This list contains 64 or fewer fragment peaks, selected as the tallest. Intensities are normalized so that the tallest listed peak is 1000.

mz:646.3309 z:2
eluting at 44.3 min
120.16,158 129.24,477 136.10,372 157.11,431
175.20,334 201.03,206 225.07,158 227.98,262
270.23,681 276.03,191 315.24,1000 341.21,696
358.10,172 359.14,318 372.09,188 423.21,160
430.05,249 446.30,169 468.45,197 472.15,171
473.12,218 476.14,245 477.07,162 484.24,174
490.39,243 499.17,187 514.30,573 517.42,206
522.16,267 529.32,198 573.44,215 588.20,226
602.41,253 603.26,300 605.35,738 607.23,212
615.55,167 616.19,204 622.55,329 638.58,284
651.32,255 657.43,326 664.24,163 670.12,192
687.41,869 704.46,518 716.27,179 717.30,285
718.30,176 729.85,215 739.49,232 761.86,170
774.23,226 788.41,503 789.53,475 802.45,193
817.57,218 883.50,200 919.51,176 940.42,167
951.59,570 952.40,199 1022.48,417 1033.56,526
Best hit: GVIAYAEASDPAK
Conf.: 99%
Other possibilities: none
Modified residues: none | Elemental formula: C57H90N14O20 | Share of listed intensity explained: 35% | Bond coverage: 8 of 12 | Organism: Methylorubrum extorquens | Precursor neutral mass: 1290.647 Da
Peak annotations:
129.24,a2+ or y1-H2O+
136.10,immonium Y
157.11,b2+
270.23,b3+
315.24,y3+
341.21,b4+
359.14,y7++
517.42,y5+
588.20,y6+
704.46,b7+
717.30,y7+
788.41,y8+
951.59,y9+
952.40,y9+ M+1
1022.48,y10+

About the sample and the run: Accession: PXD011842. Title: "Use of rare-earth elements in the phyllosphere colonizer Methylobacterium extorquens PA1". Organism of origin: Methylorubrum extorquens PA1. Conditions of this sample: strain: PA1; material: bacterial cells. The proteins were cleaved with trypsin. Mass spectrometer Orbitrap Fusion, fragmentation HCD. Fragment masses are of low resolution, good to about 0.5 m/z.